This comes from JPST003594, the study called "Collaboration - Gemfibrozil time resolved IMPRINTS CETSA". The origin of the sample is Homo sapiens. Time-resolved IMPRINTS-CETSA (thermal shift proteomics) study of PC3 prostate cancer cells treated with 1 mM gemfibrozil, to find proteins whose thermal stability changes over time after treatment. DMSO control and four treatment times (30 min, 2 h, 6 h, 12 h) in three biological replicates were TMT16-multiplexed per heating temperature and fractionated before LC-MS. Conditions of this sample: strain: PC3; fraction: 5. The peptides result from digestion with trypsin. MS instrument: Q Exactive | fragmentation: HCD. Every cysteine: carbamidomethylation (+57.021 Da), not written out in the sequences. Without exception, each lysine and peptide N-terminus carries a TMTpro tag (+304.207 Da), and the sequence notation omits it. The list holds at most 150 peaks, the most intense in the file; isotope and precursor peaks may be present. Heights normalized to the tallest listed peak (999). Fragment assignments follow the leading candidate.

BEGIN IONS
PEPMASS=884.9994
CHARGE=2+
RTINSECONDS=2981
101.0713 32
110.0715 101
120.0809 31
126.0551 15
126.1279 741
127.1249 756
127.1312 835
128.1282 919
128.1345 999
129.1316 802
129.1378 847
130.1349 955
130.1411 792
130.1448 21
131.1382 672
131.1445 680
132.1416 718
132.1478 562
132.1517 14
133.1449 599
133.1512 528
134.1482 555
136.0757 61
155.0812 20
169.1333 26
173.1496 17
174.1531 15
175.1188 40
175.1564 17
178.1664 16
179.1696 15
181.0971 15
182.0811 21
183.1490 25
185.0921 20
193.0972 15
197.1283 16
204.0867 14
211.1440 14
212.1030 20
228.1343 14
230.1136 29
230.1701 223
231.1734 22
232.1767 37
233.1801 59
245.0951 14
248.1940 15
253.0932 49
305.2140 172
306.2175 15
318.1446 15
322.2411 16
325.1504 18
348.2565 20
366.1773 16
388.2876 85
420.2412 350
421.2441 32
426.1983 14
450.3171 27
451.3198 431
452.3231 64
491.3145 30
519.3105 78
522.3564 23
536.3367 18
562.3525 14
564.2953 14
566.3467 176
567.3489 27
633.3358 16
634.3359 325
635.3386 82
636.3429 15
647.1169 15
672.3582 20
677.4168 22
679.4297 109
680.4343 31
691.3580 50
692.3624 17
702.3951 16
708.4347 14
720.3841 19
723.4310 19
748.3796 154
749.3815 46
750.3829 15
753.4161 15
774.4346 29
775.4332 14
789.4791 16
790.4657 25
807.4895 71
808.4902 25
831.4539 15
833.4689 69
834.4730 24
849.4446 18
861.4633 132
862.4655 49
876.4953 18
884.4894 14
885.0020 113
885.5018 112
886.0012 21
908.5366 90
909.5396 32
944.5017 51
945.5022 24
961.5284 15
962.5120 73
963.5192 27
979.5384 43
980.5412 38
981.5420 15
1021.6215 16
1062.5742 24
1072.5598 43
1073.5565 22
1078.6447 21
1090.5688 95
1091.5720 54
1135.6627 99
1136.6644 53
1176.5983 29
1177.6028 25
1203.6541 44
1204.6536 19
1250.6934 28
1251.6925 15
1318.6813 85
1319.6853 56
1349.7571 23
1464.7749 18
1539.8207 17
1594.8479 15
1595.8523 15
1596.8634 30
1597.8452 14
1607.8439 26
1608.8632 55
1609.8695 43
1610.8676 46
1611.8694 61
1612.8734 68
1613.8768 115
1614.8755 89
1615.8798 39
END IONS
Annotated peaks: [(451.3198, "y1 +K"), (566.3467, "y2 +D"), (679.4297, "y3 +I"), (807.4895, "y4 +Q"), (908.5366, "y5 +T"), (1021.6215, "y6 +L"), (1078.6447, "y7 +G"), (1135.6627, "y8 +G"), (1250.6934, "y9 +D"), (1349.7571, "y10 +V"), (420.2412, "b1 +D"), (519.3105, "b2 +V"), (634.3359, "b3 +D"), (691.3580, "b4 +G"), (748.3796, "b5 +G"), (861.4633, "b6 +L"), (962.5120, "b7 +T"), (1090.5688, "b8 +Q"), (1203.6541, "b9 +I"), (1318.6813, "b10 +D"), (789.4791, "y4-H2O"), (790.4657, "y4-NH3"), (944.5017, "b7-H2O"), (1072.5598, "b8-H2O"), (491.3145, "a2"), (720.3841, "a5"), (833.4689, "a6"), (1062.5742, "a8"), (876.4953, "prec-NH3++"), (885.0020, "prec++"), (212.1030, "int(TQ-H2O)"), (228.1343, "int(GGL)"), (230.1136, "int(TQ)"), (101.0713, "imm. Q"), (305.2140, "intact tag"), (126.1279, "reporter"), (127.1249, "reporter"), (127.1312, "reporter"), (128.1282, "reporter"), (128.1345, "reporter"), (129.1316, "reporter"), (129.1378, "reporter"), (130.1349, "reporter"), (130.1411, "reporter"), (130.1448, "reporter"), (131.1382, "reporter"), (131.1445, "reporter"), (132.1416, "reporter"), (132.1478, "reporter"), (132.1517, "reporter"), (133.1449, "reporter"), (133.1512, "reporter"), (134.1482, "reporter"), (306.2175, "intact tag iso1"), (421.2441, "b1 iso1"), (452.3231, "y1 iso1"), (567.3489, "y2 iso1"), (635.3386, "b3 iso1"), (636.3429, "b3 iso2"), (680.4343, "y3 iso1"), (692.3624, "b4 iso1"), (749.3815, "b5 iso1"), (750.3829, "b5 iso2"), (808.4902, "y4 iso1"), (834.4730, "a6 iso1"), (862.4655, "b6 iso1"), (885.5018, "prec++ iso1"), (886.0012, "prec++ iso2"), (909.5396, "y5 iso1"), (945.5022, "b7-H2O iso1"), (963.5192, "b7 iso1"), (1073.5565, "b8-H2O iso1"), (1091.5720, "b8 iso1"), (1136.6644, "y8 iso1"), (1204.6536, "b9 iso1"), (1251.6925, "y9 iso1"), (1319.6853, "b10 iso1")]
Peptide call: DVDGGLTQIDK
Confidence in the match: near certain
Formula: C64[13C]14H131N15[15N]4O26
Intensity explained: 88%
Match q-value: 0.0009
Protein's organism: Homo sapiens
Neutral mass: 1767.984 Da
Termini: one end was not made by the enzyme
Stretches of unproven order: none